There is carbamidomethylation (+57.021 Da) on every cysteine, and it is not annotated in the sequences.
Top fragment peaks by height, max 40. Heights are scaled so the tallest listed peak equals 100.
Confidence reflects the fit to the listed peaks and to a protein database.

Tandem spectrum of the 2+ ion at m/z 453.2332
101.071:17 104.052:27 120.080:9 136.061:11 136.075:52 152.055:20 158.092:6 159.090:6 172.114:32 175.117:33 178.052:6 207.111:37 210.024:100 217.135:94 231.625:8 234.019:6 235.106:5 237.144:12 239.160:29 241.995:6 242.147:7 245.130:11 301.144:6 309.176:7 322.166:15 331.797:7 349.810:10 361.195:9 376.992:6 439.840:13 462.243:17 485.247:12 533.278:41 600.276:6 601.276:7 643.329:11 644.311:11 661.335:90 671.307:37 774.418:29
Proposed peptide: MLQATWR
How sure: 99%
Next best: n/a
Modifications: none
Formula: C40H64N12O10S
Backbone bonds with an ion: 6 of 6
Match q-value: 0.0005
Source protein: IQ domain-containing protein N (IQCN, A0AAA9U265)
Taxon: Bos taurus
Observed mass: 904.452 Da
Peak annotations: y1 (175.12), y2 (361.20), y3 (462.24), y4 (533.28), y5 (661.34), y6 (774.42), b2 (245.13), y1-NH3 (158.09), y5-H2O (643.33), y5-NH3 (644.31), y5-H2O++ (322.17), a2 (217.14), LQ internal (242.15), immonium Q (101.07), immonium M (104.05), immonium W (159.09)

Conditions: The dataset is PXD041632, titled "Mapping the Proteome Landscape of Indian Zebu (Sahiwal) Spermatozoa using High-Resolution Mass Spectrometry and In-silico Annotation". The specimen is from Bos taurus. Sample details: strain: Sahiwal; material: spermatozoa. The peptides result from digestion with trypsin. Instrument of acquisition: maXis.